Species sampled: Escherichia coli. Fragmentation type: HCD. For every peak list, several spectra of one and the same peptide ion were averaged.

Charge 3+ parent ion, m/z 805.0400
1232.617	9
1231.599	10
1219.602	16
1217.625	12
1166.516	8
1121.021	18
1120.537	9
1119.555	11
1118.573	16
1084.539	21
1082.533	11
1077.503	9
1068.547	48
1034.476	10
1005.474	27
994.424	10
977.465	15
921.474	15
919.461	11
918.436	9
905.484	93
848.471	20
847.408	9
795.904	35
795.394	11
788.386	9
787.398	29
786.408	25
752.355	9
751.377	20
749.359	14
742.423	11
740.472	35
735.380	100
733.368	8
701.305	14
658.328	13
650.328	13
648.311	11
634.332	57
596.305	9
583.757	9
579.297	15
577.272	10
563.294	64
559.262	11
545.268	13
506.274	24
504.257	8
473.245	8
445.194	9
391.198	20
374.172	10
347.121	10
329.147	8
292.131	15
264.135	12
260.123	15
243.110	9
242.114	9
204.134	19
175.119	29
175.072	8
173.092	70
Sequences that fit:
1) TASSGDYNK[+15.9949]NQYYGITAGPAYR [0.99]
Chemical formula: C105H153N29O37; Theoretical neutral mass: 2412.0982 Da; Explained intensity: 52%; Organism: Escherichia coli; Residues the ladder does not order: T1-A2, S4-G5, D6-Y12, P19-Y21
Peak labels:
ion	m/z
y1	175.119
y4	506.274
y5	563.294
y6	634.332
y7	735.380
y8	848.471
y9	905.484
y10	1068.547
y17++	1005.474
y19++	1077.503
y20++	1121.021
b2	173.092
b3	260.123
b3-H2O	242.114
b4-H2O	329.147
int(SS)	175.072
int(NQ)	243.110
int(QY-CO)	264.135
int(QY)	292.131
int(SSGD)	347.121